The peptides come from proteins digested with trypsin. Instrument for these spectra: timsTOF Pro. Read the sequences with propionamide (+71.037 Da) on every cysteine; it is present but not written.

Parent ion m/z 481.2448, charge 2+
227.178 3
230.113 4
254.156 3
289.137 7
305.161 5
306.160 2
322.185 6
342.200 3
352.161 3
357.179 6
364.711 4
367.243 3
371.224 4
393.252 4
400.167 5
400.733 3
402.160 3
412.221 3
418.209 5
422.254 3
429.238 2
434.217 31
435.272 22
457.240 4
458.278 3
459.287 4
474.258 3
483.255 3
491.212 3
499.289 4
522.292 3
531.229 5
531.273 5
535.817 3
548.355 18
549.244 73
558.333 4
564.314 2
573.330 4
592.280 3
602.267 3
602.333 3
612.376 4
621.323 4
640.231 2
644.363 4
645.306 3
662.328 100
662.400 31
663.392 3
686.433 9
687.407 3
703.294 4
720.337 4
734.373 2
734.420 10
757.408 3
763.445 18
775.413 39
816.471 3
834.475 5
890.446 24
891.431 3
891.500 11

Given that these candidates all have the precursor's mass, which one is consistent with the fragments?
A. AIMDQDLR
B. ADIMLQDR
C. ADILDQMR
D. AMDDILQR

It is C, ADILDQMR.

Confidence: 99%
Labelled peaks: 306.160 -> y2 | 434.217 -> y3 | 549.244 -> y4 | 662.328 -> y5 | 775.413 -> y6 | 890.446 -> y7 | 289.137 -> y2-NH3 | 531.229 -> y4-H2O | 645.306 -> y5-NH3 | 757.408 -> y6-H2O | 342.200 -> int DIL | 357.179 -> int LDQ